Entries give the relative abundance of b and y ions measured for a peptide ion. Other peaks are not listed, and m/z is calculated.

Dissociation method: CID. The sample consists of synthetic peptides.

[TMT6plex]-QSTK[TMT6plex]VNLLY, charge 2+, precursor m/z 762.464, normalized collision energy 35
```
peak 358.229 4 <b1>
peak 445.261 1 <b2>
peak 452.287 5 <b4 2+>
peak 501.821 6 <b5 2+>
peak 546.308 1 <b3>
peak 558.843 39 <b6 2+>
peak 615.385 76 <b7 2+>
peak 621.361 1 <y5>
peak 671.927 100 <b8 2+>
peak 903.566 2 <b4>
peak 978.619 2 <y6>
peak 1002.635 2 <b5>
peak 1079.666 1 <y7>
peak 1116.678 1 <b6>
peak 1166.698 6 <y8>
```

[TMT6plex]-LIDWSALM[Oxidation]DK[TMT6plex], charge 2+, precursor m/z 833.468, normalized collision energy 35
```
peak 343.254 8 <b1>
peak 376.276 32 <y1>
peak 456.338 12 <b2>
peak 571.365 64 <b3>
peak 605.802 100 <y8 2+>
peak 757.445 8 <b4>
peak 909.491 8 <y6>
peak 915.514 4 <b6>
peak 1028.598 4 <b7>
peak 1095.571 48 <y7>
peak 1210.598 12 <y8>
peak 1290.660 20 <b9>
```

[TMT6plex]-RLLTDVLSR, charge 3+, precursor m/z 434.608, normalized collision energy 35
```
peak 175.119 5 <y1>
peak 193.639 2 <b1 2+>
peak 250.181 2 <b2 2+>
peak 262.151 4 <y2>
peak 306.723 2 <b3 2+>
peak 357.247 3 <b4 2+>
peak 375.235 10 <y3>
peak 414.761 100 <b5 2+>
peak 464.295 11 <b6 2+>
peak 474.303 36 <y4>
peak 520.837 16 <b7 2+>
peak 564.353 12 <b8 2+>
peak 589.330 8 <y5>
peak 690.378 3 <y6>
peak 927.582 1 <b6>
```